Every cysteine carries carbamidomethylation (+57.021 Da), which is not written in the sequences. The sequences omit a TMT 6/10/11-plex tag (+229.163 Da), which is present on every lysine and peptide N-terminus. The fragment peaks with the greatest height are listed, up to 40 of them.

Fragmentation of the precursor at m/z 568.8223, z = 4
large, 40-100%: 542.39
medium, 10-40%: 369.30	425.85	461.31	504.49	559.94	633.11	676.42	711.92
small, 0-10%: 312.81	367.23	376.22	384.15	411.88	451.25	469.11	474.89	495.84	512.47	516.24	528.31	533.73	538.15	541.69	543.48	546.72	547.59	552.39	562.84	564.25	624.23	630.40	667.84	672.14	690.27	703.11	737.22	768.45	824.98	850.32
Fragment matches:
376.22: y1 +K
676.42: y7++
711.92: y8++ +A
768.45: y9++ +L
824.98: y10++ +L
367.23: b1 +H
312.81: b3++ +QE
369.30: b4++ +L
425.85: b5++ +L
461.31: b6++ +A
559.94: b8-H2O++
504.49: y4++ or b7++
Top candidate: HQELLASQENCKK - 99%
Modified residues: only the fixed ones
Monoisotopic mass: 2271.2614 Da
Explained intensity: 38%
Protein: Nesprin-1 (Syne1, Q6ZWR6)
Organism: Mus musculus
Residues whose order the peaks leave open: Q2-E3, S7-K12

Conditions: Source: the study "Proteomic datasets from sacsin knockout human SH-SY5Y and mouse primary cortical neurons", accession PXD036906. The material is from Mus musculus. The protease here was trypsin. Precursors were fragmented using CID. The fragment scans are low resolution (about ±0.5 m/z).